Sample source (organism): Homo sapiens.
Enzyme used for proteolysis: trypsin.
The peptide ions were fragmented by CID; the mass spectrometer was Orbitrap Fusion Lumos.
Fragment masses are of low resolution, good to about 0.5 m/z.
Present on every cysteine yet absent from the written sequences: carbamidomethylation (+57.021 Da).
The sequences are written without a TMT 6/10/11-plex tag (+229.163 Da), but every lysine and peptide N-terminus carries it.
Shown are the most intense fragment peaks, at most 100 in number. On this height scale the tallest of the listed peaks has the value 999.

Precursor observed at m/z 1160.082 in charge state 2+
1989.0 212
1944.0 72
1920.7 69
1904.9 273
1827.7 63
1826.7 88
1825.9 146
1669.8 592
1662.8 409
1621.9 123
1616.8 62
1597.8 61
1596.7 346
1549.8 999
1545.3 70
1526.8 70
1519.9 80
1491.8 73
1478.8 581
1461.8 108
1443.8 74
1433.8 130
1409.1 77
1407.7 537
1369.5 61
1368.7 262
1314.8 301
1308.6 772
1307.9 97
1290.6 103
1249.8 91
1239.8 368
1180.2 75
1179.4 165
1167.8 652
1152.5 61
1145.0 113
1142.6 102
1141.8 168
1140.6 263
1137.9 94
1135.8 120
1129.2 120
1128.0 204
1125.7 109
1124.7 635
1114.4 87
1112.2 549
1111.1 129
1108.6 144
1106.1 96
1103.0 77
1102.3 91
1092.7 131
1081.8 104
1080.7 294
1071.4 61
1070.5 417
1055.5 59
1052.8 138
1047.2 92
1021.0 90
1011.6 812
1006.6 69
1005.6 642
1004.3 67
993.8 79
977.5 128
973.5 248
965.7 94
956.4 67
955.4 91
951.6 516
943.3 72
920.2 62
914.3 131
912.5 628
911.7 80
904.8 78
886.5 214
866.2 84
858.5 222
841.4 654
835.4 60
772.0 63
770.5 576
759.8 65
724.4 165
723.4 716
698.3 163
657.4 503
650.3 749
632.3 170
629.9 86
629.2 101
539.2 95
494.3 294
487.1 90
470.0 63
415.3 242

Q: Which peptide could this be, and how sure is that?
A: TYYIAAVEVEWDYSPQR
Posterior probability: 0.99

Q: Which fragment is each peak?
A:
* 650.3 = y5
* 951.6 = y7 +WD
* 1308.6 = y10 +EVE
* 1407.7 = y11 +V
* 1478.8 = y12 +A
* 1549.8 = y13 +A
* 1662.8 = y14 +I
* 1825.9 = y15 +Y
* 1989.0 = y16 +Y
* 494.3 = b2 +TY
* 657.4 = b3 +Y
* 770.5 = b4 +I
* 841.4 = b5 +A
* 912.5 = b6 +A
* 1011.6 = b7 +V
* 1140.6 = b8 +E
* 1239.8 = b9 +V
* 1368.7 = b10 +E
* 1669.8 = b12 +WD
* 632.3 = y5-18
* 1290.6 = y10-18
* 1526.8 = a11
* 1826.7 = y15 13C

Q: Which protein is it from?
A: Ceruloplasmin (CP, P00450), residues 733 to 749.

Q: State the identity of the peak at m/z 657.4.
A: The peak at m/z 657.4 belongs to b3, i.e. the first 3 residues (TYY), charge 1+.

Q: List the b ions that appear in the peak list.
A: b2, b3, b4, b5, b6, b7, b8, b9, b10 and b12.

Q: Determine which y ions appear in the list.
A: y5, y7, y10, y11, y12, y13, y14, y15 and y16.